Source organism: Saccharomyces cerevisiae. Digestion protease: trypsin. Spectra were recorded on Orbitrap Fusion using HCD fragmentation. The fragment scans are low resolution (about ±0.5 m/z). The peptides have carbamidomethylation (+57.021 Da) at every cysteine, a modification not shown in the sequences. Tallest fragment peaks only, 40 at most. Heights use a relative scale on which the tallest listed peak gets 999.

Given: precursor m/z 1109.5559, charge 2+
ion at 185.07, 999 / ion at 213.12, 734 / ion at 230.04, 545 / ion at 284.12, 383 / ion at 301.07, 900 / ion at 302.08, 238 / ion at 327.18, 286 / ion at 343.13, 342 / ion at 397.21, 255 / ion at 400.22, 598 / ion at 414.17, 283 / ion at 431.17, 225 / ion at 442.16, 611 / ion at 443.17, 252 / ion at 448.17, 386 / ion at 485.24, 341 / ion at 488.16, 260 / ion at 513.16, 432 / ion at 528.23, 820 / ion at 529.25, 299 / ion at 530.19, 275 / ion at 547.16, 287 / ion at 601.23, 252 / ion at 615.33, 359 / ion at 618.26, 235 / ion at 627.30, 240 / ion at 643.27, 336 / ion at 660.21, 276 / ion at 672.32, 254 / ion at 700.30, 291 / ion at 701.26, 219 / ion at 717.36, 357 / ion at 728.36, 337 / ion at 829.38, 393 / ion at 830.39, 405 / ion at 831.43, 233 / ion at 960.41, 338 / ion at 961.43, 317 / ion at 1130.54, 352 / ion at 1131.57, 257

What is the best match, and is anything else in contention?
VINDAFGIEEGLMTTVHSLTA
Conf.: near certain

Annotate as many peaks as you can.
528.23 y5 | 627.30 y6 | 728.36 y7 | 829.38 y8 | 960.41 y9 | 1130.54 y11 | 213.12 b2 | 327.18 b3 | 442.16 b4 | 513.16 b5 | 660.21 b6 | 717.36 b7 | 830.39 b8 | 643.27 b6-17 | 700.30 b7-17 | 185.07 a2 | 414.17 a4 | 485.24 a5 | 443.17 b4 13C | 529.25 y5 13C | 831.43 b8 13C | 1131.57 y11 13C